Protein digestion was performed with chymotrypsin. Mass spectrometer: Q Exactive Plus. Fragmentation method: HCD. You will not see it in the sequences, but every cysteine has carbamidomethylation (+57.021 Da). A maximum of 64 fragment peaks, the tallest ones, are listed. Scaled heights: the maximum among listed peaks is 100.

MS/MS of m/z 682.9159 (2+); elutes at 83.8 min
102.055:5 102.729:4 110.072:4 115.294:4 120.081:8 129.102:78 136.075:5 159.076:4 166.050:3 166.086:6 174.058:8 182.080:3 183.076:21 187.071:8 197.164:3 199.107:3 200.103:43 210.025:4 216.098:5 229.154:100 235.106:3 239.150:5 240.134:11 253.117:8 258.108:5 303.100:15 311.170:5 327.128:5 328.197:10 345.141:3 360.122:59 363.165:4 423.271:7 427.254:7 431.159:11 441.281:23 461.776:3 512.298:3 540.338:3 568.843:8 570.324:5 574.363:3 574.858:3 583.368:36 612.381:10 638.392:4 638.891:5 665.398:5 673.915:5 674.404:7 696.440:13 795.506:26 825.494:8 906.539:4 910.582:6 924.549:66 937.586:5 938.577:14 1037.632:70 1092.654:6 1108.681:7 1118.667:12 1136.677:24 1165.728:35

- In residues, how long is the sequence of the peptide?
  It contains 12 residues.

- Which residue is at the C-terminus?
  Leucine or isoleucine (L/I).

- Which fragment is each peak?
  229.154: y2 +PL
427.254: y4 +PT
540.338: y5 +I
696.440: y6 +R
795.506: y7 +V
924.549: y8 +E
1037.632: y9 +I
1165.728: y10 +K
583.368: y10(2+)
200.103: b2 +AQ
328.197: b3 +K
441.281: b4 +I
570.324: b5 +E
825.494: b7 +VR
938.577: b8 +I
1136.677: b10 +PT
568.843: b10(2+)
906.539: y8-H2O
574.363: y10-H2O(2+)
574.858: y10-NH3(2+)
638.392: y11-H2O(2+)
183.076: b2-NH3
311.170: b3-NH3
423.271: b4-H2O
1118.667: b10-H2O
910.582: a8
1108.681: a10
673.915: precursor-H2O(2+)
674.404: precursor-NH3(2+)
199.107: internal PT
102.055: Imm-E
638.891: y11-H2O(2+) isotope

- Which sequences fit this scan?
  AQKIEVRIPTPL (0.99)

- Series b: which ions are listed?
  b2, b3, b4, b5, b7, b8 and b10.

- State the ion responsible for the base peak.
  m/z 229.154 is assigned as y2, that is, the last 2 residues (PL), charge 1+.

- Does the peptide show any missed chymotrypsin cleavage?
  It has none.

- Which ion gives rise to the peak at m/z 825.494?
  The signal at m/z 825.494 corresponds to b7, namely the first 7 residues (AQKIEVR), charge 1+.